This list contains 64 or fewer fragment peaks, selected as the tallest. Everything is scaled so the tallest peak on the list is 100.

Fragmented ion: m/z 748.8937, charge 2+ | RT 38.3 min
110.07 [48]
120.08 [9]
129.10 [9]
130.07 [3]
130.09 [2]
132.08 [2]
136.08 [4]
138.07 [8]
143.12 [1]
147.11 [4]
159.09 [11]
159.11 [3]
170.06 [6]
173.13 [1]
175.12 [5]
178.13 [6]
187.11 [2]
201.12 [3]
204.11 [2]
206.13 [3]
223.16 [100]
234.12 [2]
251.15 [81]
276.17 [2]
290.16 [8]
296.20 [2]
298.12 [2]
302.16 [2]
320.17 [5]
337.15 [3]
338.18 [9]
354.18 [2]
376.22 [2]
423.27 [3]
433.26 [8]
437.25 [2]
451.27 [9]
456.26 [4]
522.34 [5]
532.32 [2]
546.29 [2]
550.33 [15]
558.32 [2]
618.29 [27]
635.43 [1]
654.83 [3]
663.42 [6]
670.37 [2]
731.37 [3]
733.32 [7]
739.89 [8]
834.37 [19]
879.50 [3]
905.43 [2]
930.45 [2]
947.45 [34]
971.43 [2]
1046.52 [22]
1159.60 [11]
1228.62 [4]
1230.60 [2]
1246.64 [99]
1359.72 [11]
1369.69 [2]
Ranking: {"HISLVLTDSQNNR": "99%"}
Mods: none
Formula: C62H105N21O22
Calculated mass: 1495.7743 Da
Explained intensity: 82%
From protein: Desmoglein-3 (DSG3, P32926)
Protein's organism: Homo sapiens
Residues whose order the peaks leave open: S9-N12
Marked peaks:
a2: 223.16
y11: 1246.64
b2: 251.15
immonium H: 110.07
y8: 947.45
y5: 618.29
y9: 1046.52
y7: 834.37
b5: 550.33
y10: 1159.60
y12: 1359.72
b4: 451.27
b3: 338.18
b4-18: 433.26
parent-18^2+: 739.89
y6: 733.32
b6: 663.42
b3-18: 320.17
y1: 175.12
a5: 522.34
y11-18: 1228.62
b8: 879.50
a4: 423.27
int. IS: 201.12
b5-18: 532.32
int. IS-28: 173.13
a6: 635.43

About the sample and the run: The sample material stems from Homo sapiens. The method of fragmentation was HCD.